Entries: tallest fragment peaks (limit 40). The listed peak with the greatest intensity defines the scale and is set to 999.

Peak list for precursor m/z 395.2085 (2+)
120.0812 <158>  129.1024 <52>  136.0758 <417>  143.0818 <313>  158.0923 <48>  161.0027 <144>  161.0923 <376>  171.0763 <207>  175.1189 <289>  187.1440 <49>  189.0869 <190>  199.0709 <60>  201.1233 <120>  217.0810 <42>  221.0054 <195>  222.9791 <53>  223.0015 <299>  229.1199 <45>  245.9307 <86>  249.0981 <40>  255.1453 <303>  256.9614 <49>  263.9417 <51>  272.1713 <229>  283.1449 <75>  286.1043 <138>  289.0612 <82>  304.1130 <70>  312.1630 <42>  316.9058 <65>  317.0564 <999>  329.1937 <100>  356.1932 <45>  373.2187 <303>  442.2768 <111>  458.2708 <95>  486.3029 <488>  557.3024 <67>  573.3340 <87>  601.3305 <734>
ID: STDITPR
Confidence: confident, 99%
Alternative assignments: none close
Mods: none
Elemental formula: C32H56N10O13
Share of listed intensity explained: 50%
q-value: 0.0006
Measured neutral mass: 788.402 Da
Order not fixed by the main ion series: S1-T2
Assignments: 175.1189 [y1]; 272.1713 [y2]; 373.2187 [y3]; 486.3029 [y4]; 601.3305 [y5]; 189.0869 [b2]; 304.1130 [b3]; 158.0923 [y1-NH3]; 255.1453 [y2-NH3]; 356.1932 [y3-NH3]; 171.0763 [b2-H2O]; 286.1043 [b3-H2O]; 161.0923 [a2]; 199.0709 [int. TD-H2O]; 201.1233 [int. DI-CO]; 217.0810 [int. TD]; 229.1199 [int. DI]

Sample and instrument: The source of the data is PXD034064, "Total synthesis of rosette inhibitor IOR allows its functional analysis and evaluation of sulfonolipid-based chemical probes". The study examines the function and protein binding partners of the bacterial sulfonolipid IOR-1A, an inhibitor of rosette formation in the choanoflagellate Salpingoeca rosetta. Synthetic photoaffinity IOR probes were applied to live cells or lysates of S. rosetta and of the bacteria Algoriphagus machipongonensis and Echinicola pacifica. After UV crosslinking, probe-bound proteins were enriched and identified by chemical proteomics. Photoaffinity probe (7.5 µM) labelling with UV crosslinking, then click chemistry to biotin-TAMRA. Streptavidin enrichment with on-bead trypsin/Lys-C digestion, or in-gel digestion. Nano-LC on a 50 cm C18 column, DDA on Q Exactive Plus/HF. Peptides were produced with trypsin as the protease.